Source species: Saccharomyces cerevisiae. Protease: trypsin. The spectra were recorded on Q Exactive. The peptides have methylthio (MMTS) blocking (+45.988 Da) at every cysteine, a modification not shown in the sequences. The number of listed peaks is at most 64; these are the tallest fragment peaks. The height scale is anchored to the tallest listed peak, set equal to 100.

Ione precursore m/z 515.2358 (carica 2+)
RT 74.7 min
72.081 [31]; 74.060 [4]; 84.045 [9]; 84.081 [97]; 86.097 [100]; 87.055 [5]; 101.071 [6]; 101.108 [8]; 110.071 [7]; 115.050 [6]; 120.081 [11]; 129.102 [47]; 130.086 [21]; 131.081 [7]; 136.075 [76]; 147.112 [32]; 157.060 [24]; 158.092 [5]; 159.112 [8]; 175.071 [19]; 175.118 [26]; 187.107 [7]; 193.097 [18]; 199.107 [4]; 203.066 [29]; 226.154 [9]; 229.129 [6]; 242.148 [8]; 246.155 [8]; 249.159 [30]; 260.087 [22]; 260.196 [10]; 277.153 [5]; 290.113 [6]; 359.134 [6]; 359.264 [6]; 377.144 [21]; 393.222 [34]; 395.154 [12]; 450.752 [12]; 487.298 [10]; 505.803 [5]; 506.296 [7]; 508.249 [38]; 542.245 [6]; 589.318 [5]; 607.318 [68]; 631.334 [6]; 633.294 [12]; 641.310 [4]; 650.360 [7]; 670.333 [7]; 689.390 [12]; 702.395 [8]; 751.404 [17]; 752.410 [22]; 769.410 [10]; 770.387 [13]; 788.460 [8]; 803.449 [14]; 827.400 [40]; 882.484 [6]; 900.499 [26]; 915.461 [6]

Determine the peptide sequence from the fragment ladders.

The precursor is at m/z 515.2358, its charge is 2+, and its neutral mass is 1028.457 Da.

The y ions, taken from the C-terminus, build up from water plus a proton (19.018):
y1 175.118: +156.100 = R
y2 246.155: +71.037 = A
y3 393.222: +147.067 = F
y4 508.249: +115.027 = D
y5 607.318: +99.069 = V
y6 770.387: +163.069 = Y
y7 827.400: +57.013 = G
Last y ion to MH+: 202.06 = possibly A + M, or D + S

Take a proton (1.007) as the start and read the b series from the N-terminus:
b2 203.066: +202.059 = possibly A + M, or D + S
b3 260.087: +57.021 = G

Putting the steps together: (202.059 Da)GYVDFAR. This is not a full sequence.

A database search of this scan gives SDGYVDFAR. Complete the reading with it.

202.059 Da is SD, whose residues add up to 202.059.
Its calculated mass is 1028.456 Da, and the precursor gives 1028.457.

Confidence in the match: 99%
Fragment assignments: 72.081: immonium V, 120.081: immonium F, 136.075: immonium Y, 158.092: y1-17, 175.071: a2, 175.118: y1, 203.066: b2, 229.129: y2-17, 246.155: y2, 260.087: b3, 393.222: y3, 508.249: y4, 607.318: y5, 770.387: y6, 827.400: y7